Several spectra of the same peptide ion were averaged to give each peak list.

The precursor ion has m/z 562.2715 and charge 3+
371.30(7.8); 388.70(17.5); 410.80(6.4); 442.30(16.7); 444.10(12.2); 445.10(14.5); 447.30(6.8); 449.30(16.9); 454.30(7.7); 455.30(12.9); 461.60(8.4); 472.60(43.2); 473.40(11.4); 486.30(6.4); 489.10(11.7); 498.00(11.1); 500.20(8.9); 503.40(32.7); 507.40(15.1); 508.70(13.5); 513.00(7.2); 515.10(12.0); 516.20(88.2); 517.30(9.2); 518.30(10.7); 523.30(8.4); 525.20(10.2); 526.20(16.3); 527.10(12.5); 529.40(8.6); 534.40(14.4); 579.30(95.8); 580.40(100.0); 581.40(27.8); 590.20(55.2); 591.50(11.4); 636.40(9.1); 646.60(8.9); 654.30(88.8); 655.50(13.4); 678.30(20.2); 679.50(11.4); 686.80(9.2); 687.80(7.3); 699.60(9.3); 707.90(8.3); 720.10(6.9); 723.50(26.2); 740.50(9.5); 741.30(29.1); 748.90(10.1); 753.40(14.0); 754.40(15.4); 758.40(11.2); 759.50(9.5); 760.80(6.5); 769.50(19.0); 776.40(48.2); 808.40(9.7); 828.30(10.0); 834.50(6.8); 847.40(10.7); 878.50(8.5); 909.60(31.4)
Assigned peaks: 503.40 y5, 590.20 y6, 776.40 y7, 847.40 y8, 472.60 y9²⁺, 516.20 y10²⁺, 686.80 y13²⁺, 523.30 b5, 654.30 b6, 741.30 b7, 371.30 b7²⁺, 909.60 b9, 455.30 b9²⁺, 486.30 y5-NH3, 758.40 y7-H2O, 410.80 b8-H2O²⁺, 760.80 b15-H2O²⁺
Candidate sequences:
1. SPQPLMSPAWSPDGSK, 0.99
Modifications: none | Formula: C74H113N19O24S | Calculated monoisotopic mass: 1683.7927 Da | Matched intensity: 40% | Backbone bonds with an ion: 8 of 15 | Order not shown by the fragments: S1-Q3, P4-L5, P12-K16

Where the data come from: The sample was sourced from Escherichia coli. The technique used to fragment the peptides was CID. Expect fragment mass errors of up to 0.5 m/z.